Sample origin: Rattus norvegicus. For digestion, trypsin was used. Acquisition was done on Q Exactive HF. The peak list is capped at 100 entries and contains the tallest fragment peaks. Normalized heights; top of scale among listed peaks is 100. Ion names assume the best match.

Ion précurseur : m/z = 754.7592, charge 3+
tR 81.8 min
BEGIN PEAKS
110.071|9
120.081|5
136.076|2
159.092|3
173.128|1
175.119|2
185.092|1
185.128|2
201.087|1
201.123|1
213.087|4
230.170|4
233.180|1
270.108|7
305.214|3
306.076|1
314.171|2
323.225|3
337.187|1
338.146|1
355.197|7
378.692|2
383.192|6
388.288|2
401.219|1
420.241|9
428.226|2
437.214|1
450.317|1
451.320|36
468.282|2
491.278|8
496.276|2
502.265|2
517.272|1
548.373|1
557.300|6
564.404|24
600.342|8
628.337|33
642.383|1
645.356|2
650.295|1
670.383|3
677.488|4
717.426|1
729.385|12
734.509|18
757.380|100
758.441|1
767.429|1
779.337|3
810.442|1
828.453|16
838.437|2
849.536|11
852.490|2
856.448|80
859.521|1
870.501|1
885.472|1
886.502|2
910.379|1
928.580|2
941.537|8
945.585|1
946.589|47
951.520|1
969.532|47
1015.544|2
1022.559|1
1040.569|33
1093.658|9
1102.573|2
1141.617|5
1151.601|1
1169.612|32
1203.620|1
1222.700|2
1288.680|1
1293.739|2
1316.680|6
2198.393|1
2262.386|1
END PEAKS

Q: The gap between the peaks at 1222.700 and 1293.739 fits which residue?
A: The spacing comes out at 71.039. That corresponds to alanine (A), residue mass 71.037.

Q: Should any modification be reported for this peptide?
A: Yes. Reportable: a TMTpro tag on the N-terminus and a TMTpro tag on K15.

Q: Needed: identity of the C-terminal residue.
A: Residue: lysine (K).

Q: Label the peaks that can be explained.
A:
* 451.320 = y(1) +K(tmtpro)
* 564.404 = y(2) +I
* 677.488 = y(3) +L
* 734.509 = y(4) +G
* 849.536 = y(5) +D
* 946.589 = y(6) +P
* 1093.658 = y(7) +F
* 1222.700 = y(8) +E
* 1293.739 = y(9) +A
* 886.502 = y(13)(2+)
* 420.241 = b(1) +(tmtpro)-D
* 491.278 = b(2) +A
* 628.337 = b(3) +H
* 757.380 = b(4) +E
* 856.448 = b(5) +V
* 969.532 = b(6) +L
* 1040.569 = b(7) +A
* 1169.612 = b(8) +E
* 1316.680 = b(9) +F
* 928.580 = y(6)-H2O
* 838.437 = b(5)-H2O
* 951.520 = b(6)-H2O
* 1022.559 = b(7)-H2O
* 1151.601 = b(8)-H2O
* 600.342 = a(3)
* 729.385 = a(4)
* 828.453 = a(5)
* 941.537 = a(6)
* 1141.617 = a(8)
* 1288.680 = a(9)
* 185.092 = internal-PD-CO
* 185.128 = internal-LA
* 201.087 = internal-AE
* 213.087 = internal-PD
* 270.108 = internal-PDG
* 314.171 = internal-LAE
* 338.146 = internal-AHE
* 383.192 = internal-PDGL
* 437.214 = internal-AHEV
* 496.276 = internal-PDGLI
* 110.071 = imm. H
* 120.081 = imm. F
* 305.214 = whole tag

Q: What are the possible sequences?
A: (tmtpro)-DAHEVLAEFPDGLIK(tmtpro), 99%

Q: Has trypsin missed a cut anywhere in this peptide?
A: Count: 0.

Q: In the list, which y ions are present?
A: y1, y2, y3, y4, y5, y6, y7, y8, y9 and y13.

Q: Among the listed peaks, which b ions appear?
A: b1, b2, b3, b4, b5, b6, b7, b8 and b9.